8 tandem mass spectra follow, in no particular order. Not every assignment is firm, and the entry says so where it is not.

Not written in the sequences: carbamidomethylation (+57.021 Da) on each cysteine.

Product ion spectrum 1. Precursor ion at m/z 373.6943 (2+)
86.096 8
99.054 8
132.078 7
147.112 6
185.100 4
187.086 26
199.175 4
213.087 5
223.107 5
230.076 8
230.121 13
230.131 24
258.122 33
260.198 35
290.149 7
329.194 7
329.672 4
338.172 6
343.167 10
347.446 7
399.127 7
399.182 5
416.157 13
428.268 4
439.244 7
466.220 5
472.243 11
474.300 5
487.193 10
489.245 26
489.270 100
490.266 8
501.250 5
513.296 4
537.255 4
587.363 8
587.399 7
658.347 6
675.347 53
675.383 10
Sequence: unidentified
Measured neutral mass: 745.374 Da

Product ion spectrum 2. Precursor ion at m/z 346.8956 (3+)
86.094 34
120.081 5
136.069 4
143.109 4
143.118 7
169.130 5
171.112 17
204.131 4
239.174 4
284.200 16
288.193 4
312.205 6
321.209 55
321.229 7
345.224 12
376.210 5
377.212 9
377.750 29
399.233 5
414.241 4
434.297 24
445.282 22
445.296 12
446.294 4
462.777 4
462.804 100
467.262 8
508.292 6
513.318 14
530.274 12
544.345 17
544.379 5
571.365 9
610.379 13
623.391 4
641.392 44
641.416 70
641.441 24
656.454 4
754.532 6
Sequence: no confident match
Measured neutral mass: 1037.665 Da

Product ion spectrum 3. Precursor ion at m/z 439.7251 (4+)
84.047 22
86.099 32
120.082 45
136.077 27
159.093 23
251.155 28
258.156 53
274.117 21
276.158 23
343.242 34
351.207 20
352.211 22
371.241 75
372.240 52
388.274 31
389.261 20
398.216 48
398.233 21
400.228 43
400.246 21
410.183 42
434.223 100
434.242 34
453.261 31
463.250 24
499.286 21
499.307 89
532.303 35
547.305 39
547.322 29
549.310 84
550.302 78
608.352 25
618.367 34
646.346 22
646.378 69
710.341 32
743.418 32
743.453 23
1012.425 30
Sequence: unknown
Measured neutral mass: 1754.871 Da

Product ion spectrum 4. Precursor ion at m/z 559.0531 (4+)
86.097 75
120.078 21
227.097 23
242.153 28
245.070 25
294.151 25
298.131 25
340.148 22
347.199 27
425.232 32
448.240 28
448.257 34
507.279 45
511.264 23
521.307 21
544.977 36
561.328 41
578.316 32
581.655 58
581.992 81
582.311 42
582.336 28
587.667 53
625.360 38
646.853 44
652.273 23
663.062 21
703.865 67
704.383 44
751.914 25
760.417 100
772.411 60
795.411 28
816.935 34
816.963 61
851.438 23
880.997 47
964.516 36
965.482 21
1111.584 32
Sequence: no confident match
Measured neutral mass: 2232.183 Da

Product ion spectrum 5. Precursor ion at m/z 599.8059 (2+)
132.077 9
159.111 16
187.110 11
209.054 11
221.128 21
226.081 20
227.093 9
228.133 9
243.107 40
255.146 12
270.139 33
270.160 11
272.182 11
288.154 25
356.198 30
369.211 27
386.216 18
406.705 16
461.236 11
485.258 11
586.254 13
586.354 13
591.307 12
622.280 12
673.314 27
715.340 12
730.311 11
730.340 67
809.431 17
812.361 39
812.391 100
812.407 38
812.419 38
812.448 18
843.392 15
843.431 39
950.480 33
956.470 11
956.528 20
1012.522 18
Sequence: NQLLGPDENAK 85%; alternatively none of these 15%
Bond coverage: 5 of 10 | Measured neutral mass: 1197.597 Da | Stretches of unproven order: N1-Q2, P6-D7, E8-K11
Fragment ions:
132.077 9 ?
159.111 16 ?
187.110 11 ?
209.054 11 ?
221.128 21 ?
226.081 20 b2-NH3+
227.093 9 ?
228.133 9 ?
243.107 40 b2+
255.146 12 ?
270.139 33 ?
270.160 11 ?
272.182 11 ?
288.154 25 ?
356.198 30 b3+
369.211 27 ?
386.216 18 ?
406.705 16 ?
461.236 11 y4+
485.258 11 ?
586.254 13 ?
586.354 13 ?
591.307 12 ?
622.280 12 ?
673.314 27 y6+
715.340 12 ?
730.311 11 ?
730.340 67 y7+
809.431 17 ?
812.361 39 ?
812.391 100 ?
812.407 38 ?
812.419 38 ?
812.448 18 ?
843.392 15 ?
843.431 39 y8+
950.480 33 ?
956.470 11 ?
956.528 20 ?
1012.522 18 ?

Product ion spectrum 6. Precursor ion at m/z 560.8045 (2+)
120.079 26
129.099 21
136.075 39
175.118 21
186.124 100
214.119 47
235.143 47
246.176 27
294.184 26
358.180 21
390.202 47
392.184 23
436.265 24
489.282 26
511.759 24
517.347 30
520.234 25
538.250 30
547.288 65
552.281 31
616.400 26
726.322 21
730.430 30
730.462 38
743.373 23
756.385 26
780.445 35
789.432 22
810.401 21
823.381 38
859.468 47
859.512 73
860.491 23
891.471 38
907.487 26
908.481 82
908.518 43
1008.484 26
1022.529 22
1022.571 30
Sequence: SSSKALRDEK 20%; alternatively PPEPRPRDR selected as M+1 10%; alternatively none of these 70%
Measured neutral mass: 1119.594 Da
Fragment ions (best match):
120.079 26 ?
129.099 21 ?
136.075 39 ?
175.118 21 ?
186.124 100 ?
214.119 47 ?
235.143 47 ?
246.176 27 ?
294.184 26 ?
358.180 21 ?
390.202 47 b4+
392.184 23 ?
436.265 24 ?
489.282 26 ?
511.759 24 ?
517.347 30 ?
520.234 25 ?
538.250 30 ?
547.288 65 y4+
552.281 31 precursor-NH3++
616.400 26 ?
726.322 21 ?
730.430 30 b7+
730.462 38 ?
743.373 23 ?
756.385 26 ?
780.445 35 ?
789.432 22 ?
810.401 21 ?
823.381 38 ?
859.468 47 ?
859.512 73 y7+
860.491 23 ?
891.471 38 ?
907.487 26 ?
908.481 82 ?
908.518 43 ?
1008.484 26 ?
1022.529 22 ?
1022.571 30 ?

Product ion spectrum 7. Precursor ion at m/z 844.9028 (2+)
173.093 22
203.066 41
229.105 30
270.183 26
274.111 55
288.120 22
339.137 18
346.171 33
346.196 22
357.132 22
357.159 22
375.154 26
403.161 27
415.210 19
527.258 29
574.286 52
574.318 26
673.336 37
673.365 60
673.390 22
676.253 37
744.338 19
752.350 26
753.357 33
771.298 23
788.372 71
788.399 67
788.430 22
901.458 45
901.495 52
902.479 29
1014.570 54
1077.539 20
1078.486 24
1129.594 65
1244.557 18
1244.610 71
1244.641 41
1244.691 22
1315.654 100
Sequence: none found
Measured neutral mass: 1687.791 Da

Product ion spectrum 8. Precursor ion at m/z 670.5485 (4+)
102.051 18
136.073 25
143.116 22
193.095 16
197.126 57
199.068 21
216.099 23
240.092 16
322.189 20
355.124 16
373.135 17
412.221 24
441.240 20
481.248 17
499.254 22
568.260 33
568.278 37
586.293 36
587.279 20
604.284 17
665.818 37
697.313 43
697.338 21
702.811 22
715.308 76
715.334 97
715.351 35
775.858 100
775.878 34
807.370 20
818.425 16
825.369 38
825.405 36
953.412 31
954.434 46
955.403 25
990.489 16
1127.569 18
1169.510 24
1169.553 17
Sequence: unassigned
Measured neutral mass: 2678.165 Da

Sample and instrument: The sample was prepared from Homo sapiens. Digestion of the proteins employed trypsin. Recorded on TripleTOF 5600.